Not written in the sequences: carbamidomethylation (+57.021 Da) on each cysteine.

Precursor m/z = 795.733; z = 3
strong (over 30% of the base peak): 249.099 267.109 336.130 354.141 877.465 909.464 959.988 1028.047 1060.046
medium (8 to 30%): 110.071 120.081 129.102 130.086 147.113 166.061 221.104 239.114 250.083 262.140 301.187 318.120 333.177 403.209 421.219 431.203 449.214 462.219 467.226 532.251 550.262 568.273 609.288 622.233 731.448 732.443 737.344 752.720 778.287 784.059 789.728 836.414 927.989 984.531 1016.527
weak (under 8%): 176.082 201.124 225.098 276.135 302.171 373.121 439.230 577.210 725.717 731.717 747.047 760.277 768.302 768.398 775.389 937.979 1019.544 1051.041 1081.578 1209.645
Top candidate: EHSITPVSRPAM[+15.9949]QVVQFEADK (99%)
PTMs: oxidation on M12
Formula: C103H165N29O34S
Explained intensity: 75%
Bonds covered: 12 of 20
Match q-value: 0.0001
Species: Dehalobacter restrictus
Measured neutral mass: 2384.177 Da
Residues the ladder does not order: P6-V14
Ions assigned: 110.071 Imm-H | 120.081 Imm-F | 129.102 y1-18 | 130.086 y1-17 | 147.113 y1 | 201.124 internal SI | 225.098 internal HS | 239.114 a2 | 249.099 b2-18 | 262.140 y2 | 267.109 b2 | 276.135 internal QF | 302.171 internal SIT | 333.177 y3 | 336.130 b3-18 | 354.141 b3 | 439.230 a4 | 449.214 b4-18 | 462.219 y4 | 467.226 b4 | 550.262 b5-18 | 568.273 b5 | 609.288 y5 | 737.344 y6 | 752.720 y20^3+ | 775.389 b14^2+ | 789.728 parent-18^3+ | 836.414 y7 | 877.465 y16-64^2+ | 909.464 y16^2+ | 927.989 y17-64^2+ | 959.988 y17^2+ | 984.531 y18-64^2+ | 1016.527 y18^2+ | 1028.047 y19-64^2+ | 1051.041 y19-18^2+ | 1060.046 y19^2+

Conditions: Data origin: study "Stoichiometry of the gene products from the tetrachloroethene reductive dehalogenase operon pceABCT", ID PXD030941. Origin (species): Dehalobacter restrictus. The digesting enzyme was trypsin. MS/MS on Orbitrap Exploris 480, fragmentation by HCD.